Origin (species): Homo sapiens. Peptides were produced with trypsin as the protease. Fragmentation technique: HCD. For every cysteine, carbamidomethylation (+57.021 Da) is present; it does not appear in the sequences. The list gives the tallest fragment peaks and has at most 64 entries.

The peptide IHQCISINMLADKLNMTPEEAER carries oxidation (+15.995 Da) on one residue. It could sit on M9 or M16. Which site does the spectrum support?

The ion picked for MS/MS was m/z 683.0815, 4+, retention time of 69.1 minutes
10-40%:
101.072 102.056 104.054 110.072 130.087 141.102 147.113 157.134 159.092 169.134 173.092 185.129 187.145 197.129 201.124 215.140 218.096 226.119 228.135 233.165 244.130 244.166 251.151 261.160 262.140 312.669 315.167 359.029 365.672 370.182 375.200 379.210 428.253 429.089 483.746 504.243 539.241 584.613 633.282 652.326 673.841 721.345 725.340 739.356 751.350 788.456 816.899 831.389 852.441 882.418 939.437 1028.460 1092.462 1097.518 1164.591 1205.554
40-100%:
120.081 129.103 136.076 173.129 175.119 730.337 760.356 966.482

Localized to M16: IHQCISINMLADKLNM[Oxidation]TPEEAER. For y(13)++ at 760.356, y(14)++ at 816.899 and y(9) at 1092.462, M16 gives a match and placement on M9 gives none.

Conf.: confident
Annotated peaks: 730.34 is y(6) | 173.13 is IS-CO internal | 760.36 is y(13)++ | 175.12 is y(1) | 966.48 is b(8) | 721.35 is b(6)-H2O | 816.90 is y(14)++ | 201.12 is IS internal | 251.15 is b(2) | 739.36 is b(6) | 110.07 is imm(H) | 104.05 is imm(M) | 652.33 is b(5) | 539.24 is b(4) | 228.14 is IN internal | 370.18 is b(6)++ | 831.39 is y(7) | 504.24 is y(4) | 365.67 is y(6)++ | 157.13 is LA-CO internal | 101.07 is imm(Q) | 882.42 is y(15)++ | 315.17 is SIN internal | 379.21 is b(3) | 939.44 is y(16)++ | 751.35 is y(13)-H2O++ | 375.20 is y(3) | 428.25 is ISIN internal | 1092.46 is y(9) | 102.06 is imm(E) | 185.13 is LA internal | 244.13 is DK internal | 633.28 is y(5) | 852.44 is b(7) | 1028.46 is y(9)-CH4SO | 1205.55 is y(10) | 1097.52 is b(9) | 483.75 is b(8)++